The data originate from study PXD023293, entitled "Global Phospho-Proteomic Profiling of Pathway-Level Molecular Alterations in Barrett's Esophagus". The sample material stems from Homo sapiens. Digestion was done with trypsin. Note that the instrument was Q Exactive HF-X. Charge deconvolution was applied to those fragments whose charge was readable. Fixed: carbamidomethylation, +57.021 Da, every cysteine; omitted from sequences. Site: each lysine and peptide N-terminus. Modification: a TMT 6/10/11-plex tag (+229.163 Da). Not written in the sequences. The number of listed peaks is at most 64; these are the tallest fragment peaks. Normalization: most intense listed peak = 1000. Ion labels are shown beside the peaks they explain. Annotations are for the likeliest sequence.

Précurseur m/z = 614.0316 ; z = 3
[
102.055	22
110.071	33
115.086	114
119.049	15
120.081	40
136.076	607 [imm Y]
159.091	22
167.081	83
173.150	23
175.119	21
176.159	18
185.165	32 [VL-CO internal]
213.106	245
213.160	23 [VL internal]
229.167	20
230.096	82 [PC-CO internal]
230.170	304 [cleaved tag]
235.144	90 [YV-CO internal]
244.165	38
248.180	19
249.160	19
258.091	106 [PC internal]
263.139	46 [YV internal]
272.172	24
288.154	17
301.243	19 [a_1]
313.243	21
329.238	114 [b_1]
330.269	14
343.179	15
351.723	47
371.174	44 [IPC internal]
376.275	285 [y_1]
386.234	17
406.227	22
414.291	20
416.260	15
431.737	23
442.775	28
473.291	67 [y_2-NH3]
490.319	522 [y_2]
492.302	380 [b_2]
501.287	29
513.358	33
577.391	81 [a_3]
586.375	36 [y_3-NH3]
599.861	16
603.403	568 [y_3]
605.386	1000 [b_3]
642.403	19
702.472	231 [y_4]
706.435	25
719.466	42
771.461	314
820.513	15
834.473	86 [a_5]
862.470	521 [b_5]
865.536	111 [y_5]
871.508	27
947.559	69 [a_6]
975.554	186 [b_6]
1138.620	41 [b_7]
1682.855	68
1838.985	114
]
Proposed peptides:
- VYIPCIYVLNK	99%
Modifications: only the fixed ones
Mass error: -0.2 ppm
Matched intensity: 77%
Cleavages seen: 9 of 10
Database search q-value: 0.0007
Organism: Homo sapiens
Neutral mass: 1839.073 Da
Stretches of unproven order: P4-C5